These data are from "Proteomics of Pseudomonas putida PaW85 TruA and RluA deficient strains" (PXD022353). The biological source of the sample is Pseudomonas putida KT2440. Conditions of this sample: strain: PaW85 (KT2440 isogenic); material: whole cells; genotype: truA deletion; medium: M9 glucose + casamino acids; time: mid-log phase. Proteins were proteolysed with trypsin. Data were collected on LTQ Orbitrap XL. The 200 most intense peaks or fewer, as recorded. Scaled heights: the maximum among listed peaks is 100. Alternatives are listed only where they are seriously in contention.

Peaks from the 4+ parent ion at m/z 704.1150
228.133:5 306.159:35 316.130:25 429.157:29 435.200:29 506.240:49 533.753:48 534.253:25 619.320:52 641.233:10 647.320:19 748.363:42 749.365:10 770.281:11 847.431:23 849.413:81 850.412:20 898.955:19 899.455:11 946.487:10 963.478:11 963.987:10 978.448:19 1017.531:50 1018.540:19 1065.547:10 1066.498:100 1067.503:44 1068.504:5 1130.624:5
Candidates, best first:
#1 VTDRFLDVALQYVGAVPYDEC(cam)VRK (probable)
Monoisotopic mass: 2812.4218 Da; Error: +3.2 ppm; Explained intensity: 51%; Cleavages seen: 6 of 23; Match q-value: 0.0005; Protein match: Flagellar synthesis regulator, putative ATPase (PP_4342, Q88EW0); Location: 196-219; Species: Pseudomonas putida; Precursor neutral mass: 2812.431 Da; Residues whose order the peaks leave open: V1-F5, L6-D7, V8-A9, Q11-V13, G14-V16, P17-K24
What each peak is:
mz,ion
228.133,internal VGA
533.753,y8(2+)
534.253,y8(2+) isotope
619.320,b5
647.320,y11(2+)
847.431,b7
898.955,y15(2+)
899.455,y15(2+) isotope
1017.531,b9
1018.540,b9 isotope
1066.498,y8
1067.503,y8 isotope
1068.504,y8 2nd isotope
1130.624,b10